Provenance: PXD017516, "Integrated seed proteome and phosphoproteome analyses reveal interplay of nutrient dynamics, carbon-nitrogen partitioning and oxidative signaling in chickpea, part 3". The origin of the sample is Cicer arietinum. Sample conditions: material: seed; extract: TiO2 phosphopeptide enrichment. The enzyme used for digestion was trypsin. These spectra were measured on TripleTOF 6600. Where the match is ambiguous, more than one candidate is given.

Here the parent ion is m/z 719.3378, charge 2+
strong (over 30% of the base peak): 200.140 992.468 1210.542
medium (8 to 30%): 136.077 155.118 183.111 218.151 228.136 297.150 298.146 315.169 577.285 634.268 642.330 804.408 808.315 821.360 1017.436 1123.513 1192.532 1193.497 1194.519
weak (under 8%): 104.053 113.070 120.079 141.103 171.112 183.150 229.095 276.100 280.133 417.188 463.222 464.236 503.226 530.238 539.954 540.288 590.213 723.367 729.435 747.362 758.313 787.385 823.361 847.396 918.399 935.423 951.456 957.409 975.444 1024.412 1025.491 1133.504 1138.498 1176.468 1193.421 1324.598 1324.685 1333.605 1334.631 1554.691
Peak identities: y2 at 218.151, y5 at 577.285, y7 at 804.408, y9 at 992.468, y10 at 1123.513, y11 at 1210.542, b2 at 228.136, b3 at 315.169, b5 at 503.226, b6 at 634.268, b9 at 975.444, y7-NH3 at 787.385, y11-H2O at 1192.532, a2 at 200.140, internal NN at 229.095, internal SMG at 276.100, imm M at 104.053
Leading candidate: NISMGMNLNNMAK - very strong
Molecular formula: C57H100N18O19S3; Monoisotopic mass: 1436.6574 Da; Error: +2.5 ppm; Explained intensity: 55%; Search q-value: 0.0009; Source protein: DNA sliding clamp PCNA (LOC101508463, A0A1S2Y6L1); Location: 65-77; Observed mass: 1436.661 Da